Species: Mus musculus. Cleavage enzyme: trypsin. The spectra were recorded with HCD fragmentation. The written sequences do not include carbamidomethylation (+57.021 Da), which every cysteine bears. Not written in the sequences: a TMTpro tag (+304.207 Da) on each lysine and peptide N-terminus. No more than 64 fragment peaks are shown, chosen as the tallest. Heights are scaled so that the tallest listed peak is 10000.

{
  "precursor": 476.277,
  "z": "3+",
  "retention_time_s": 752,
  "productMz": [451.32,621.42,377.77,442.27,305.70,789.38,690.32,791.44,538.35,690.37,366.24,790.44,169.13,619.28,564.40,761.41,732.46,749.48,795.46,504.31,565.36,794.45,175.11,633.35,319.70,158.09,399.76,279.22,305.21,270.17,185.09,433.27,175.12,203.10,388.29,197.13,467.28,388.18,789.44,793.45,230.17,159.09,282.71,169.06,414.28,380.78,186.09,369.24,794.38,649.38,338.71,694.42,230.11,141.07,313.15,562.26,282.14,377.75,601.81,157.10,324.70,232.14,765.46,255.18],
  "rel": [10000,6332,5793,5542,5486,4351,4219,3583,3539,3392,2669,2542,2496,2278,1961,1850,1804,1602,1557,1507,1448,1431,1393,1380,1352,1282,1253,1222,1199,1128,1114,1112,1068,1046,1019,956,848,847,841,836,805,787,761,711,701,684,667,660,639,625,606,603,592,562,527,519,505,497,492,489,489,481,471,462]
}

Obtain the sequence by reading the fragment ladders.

Precursor neutral mass is 1425.809 Da (m/z 476.277, charge state 3+).

With a proton (1.007) as the starting point, the b ladder from the N-terminus reads:
b1 433.27: +432.26 = Q with the terminal +304.21
b2 504.31: +71.04 = A
b3 633.35: +129.04 = E
b4 690.37: +57.02 = G
b5 761.41: +71.04 = A
(MH+ - H2O) less the final b ion: 647.40 = a stretch of undetermined residues

So far the sequence reads QAEGA[gap 647.40], with masses in place of the unread parts.

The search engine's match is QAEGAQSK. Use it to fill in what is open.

QSK[TMTpro] accounts for the 647.40 gap (calc. 647.393).
Calculated mass 1425.807 Da; observed 1425.809 Da.

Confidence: 0.99
Ion assignments: whole tag = 305.21 | y3-H2O++ = 324.70 | b1 = 433.27 | y1 = 451.32 | b2 = 504.31 | y2 = 538.35 | b3 = 633.35 | y3-NH3 = 649.38 | b4 = 690.37 | b5 = 761.41